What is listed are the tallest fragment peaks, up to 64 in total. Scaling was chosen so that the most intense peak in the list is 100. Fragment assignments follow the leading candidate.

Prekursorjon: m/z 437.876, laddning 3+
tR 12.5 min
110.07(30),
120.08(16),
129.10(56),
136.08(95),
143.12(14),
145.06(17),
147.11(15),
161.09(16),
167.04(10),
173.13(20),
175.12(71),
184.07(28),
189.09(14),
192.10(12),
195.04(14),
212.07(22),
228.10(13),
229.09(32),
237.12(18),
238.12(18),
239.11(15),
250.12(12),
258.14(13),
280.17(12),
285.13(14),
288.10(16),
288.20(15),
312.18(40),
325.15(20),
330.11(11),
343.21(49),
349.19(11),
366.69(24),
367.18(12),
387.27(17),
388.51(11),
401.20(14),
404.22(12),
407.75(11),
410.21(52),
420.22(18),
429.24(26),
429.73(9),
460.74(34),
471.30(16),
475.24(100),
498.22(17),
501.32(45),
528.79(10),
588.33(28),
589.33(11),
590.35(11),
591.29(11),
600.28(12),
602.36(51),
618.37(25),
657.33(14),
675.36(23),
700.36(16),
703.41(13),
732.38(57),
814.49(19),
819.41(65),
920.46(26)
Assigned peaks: 175.12 -> y1, 312.18 -> y2, 475.24 -> y3, 238.12 -> y3(2+), 588.33 -> y4, 675.36 -> y5, 732.38 -> y6, 366.69 -> y6(2+), 819.41 -> y7, 410.21 -> y7(2+), 920.46 -> y8, 460.74 -> y8(2+), 229.09 -> b2, 401.20 -> y7-H2O(2+), 212.07 -> b2-NH3, 145.06 -> internal-SG, 161.09 -> internal-TS-CO, 189.09 -> internal-TS, 258.14 -> internal-GSI, 110.07 -> Imm-H, 136.08 -> Imm-Y
Hits:
1) NNYTSGSIYHR (confidence 0.99)
Formula: C56H82N18O19 | Calculated mass: 1310.6004 Da | Bonds covered: 9 of 10 | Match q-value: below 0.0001 | Order not fixed by the main ion series: none
Probably co-isolated: DGTTNVLR/2 at m/z 438.23, with 288.20 -> y2, 387.27 -> y3, 501.32 -> y4, 602.36 -> y5, 703.41 -> y6

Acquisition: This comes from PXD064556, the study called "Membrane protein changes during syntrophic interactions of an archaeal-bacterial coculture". Organisms in this study: Nitratidesulfovibrio vulgaris str. Hildenborough and Methanococcus maripaludis S2. Sample details: material: whole cells; medium: CCMA medium, anaerobic, 37 °C; time: stationary phase. The protein sample was treated with trypsin for digestion. The spectra come from Orbitrap Exploris 480, and fragmentation was by HCD.